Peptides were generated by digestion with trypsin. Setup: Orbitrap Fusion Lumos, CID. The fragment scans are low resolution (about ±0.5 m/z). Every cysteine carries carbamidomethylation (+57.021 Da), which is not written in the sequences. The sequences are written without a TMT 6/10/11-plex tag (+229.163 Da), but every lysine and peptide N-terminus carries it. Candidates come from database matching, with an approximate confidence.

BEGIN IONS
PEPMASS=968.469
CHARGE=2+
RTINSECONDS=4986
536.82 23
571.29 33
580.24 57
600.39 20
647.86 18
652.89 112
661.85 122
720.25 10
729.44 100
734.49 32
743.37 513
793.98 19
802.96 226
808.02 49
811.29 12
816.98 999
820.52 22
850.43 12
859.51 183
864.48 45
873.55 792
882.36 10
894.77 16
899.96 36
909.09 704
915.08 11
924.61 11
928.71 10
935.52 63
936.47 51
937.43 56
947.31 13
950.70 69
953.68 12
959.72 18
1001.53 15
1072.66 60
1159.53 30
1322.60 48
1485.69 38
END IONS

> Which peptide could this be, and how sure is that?
LQEGYDHSYYFIAT (almost certain, 99%)

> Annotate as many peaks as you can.
b7^2+ 536.82; b3 600.39; b9-H2O^2+ 652.89; b9^2+ 661.85; b10^2+ 743.37; b11^2+ 816.98; b5 820.52; y7 864.48; b12^2+ 873.55; b13^2+ 909.09; b6 935.52; b7 1072.66; b8 1159.53; b9 1322.60; b10 1485.69

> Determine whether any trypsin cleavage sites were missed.
Zero missed sites.

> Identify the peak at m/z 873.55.
The m/z 873.55 peak is b12^2+, meaning the first 12 residues (LQEGYDHSYYFI), charge 2+.

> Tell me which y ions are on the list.
y7.

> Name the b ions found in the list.
b3, b5, b6, b7, b8, b9, b10, b11, b12 and b13.